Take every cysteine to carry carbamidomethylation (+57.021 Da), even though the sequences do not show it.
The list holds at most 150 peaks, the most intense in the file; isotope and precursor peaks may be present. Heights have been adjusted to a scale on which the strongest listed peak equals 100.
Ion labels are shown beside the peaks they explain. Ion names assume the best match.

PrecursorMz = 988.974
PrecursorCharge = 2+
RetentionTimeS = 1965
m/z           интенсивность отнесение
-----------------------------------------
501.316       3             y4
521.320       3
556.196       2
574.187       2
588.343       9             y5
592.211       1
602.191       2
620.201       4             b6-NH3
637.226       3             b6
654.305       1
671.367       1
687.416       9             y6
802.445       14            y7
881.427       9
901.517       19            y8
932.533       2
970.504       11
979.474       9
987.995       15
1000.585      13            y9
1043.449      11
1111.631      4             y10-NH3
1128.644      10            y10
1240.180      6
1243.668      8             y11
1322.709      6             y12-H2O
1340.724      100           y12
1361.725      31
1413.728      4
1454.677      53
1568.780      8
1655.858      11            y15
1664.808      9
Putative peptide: SSM(+15.99)SNNPDQVVDVSQVVR - 0.99
Mods: oxidation on M3
Chemical formula: C79H133N25O32S
Explained intensity: 54%
Bonds covered: 10 of 17
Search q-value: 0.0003
Measured neutral mass: 1975.933 Da
Stretches of unproven order: S1-M3, S4-N6, Q15-R18

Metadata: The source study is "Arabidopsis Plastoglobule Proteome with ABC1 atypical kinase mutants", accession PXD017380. The analysed material came from Arabidopsis thaliana. Experimental condition: strain: Col-0; time: 2.5 weeks growth; medium: soil, 16 hour photoperiod. Proteolysis was carried out with trypsin. Measurements were performed with Q Exactive as the instrument.